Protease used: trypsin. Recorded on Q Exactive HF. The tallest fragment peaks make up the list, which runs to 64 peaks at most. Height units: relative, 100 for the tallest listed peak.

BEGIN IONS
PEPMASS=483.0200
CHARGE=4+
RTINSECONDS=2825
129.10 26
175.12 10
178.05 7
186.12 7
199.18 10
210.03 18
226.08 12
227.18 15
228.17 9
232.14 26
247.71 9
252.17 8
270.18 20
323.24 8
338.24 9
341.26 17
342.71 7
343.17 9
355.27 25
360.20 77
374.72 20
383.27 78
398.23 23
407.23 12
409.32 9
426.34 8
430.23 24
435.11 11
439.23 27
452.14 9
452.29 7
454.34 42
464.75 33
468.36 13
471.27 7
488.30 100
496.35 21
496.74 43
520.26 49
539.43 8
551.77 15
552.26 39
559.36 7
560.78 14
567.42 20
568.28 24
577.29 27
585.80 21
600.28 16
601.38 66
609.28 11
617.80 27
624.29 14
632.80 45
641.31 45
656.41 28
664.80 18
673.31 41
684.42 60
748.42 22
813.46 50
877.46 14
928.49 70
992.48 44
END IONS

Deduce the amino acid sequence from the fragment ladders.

For the precursor at m/z 483.0200 in charge state 4+, the neutral mass is 1928.051 Da.

y series | from C-terminus | start H2O + H+ (19.018):
y1 175.12: +156.10 = R
y2 232.14: +57.02 = G
y3 360.20: +128.06 = Q
y4 488.30: +128.10 = K
y5 601.38: +113.08 = L/I
y6 748.42: +147.04 = M(+15.99)
y7 877.46: +129.04 = E
y8 992.48: +115.02 = D
Subtracting the last y ion from MH+: 936.58 = an unassigned stretch

b series (read from the N-terminus; start 1.007, a proton):
b2 228.17: +227.16 = a gap, perhaps K + V
b3 341.26: +113.09 = L/I
b4 454.34: +113.08 = L/I
b5 567.42: +113.08 = L/I

Between the cleavages of b 567.42 and y 992.48, by the precursor mass: 370.17 = an unassigned stretch

Partial sequence: <gap 227.16>LLL<gap 370.17>DEM(ox)LKQGR. Read L as L or I.

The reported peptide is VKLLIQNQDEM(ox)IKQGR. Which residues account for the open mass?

- VK: calculated 227.163, observed 227.16
- QNQ: calculated 370.160, observed 370.17
The whole peptide comes to 1928.051 Da, against 1928.051 measured.

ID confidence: near certain
Fragment ions:
y1: 175.12
internal LL-28: 199.18
internal LL: 227.18
b2: 228.17
y2: 232.14
b3-18: 323.24
b3: 341.26
y3-17: 343.17
internal KLL: 355.27
y3: 360.20
y7-64(2+): 407.23
y7-18(2+): 430.23
y7(2+): 439.23
b4: 454.34
y8-64(2+): 464.75
internal KLLI: 468.36
y4-17: 471.27
y4: 488.30
y8(2+): 496.74
a5: 539.43
y9-18(2+): 551.77
y9-17(2+): 552.26
y9(2+): 560.78
b5: 567.42
y10-64(2+): 585.80
y5: 601.38
y10-17(2+): 609.28
y10(2+): 617.80
y11-17(2+): 673.31
y6-64: 684.42
y6: 748.42
y7-64: 813.46
y7: 877.46
y8-64: 928.49
y8: 992.48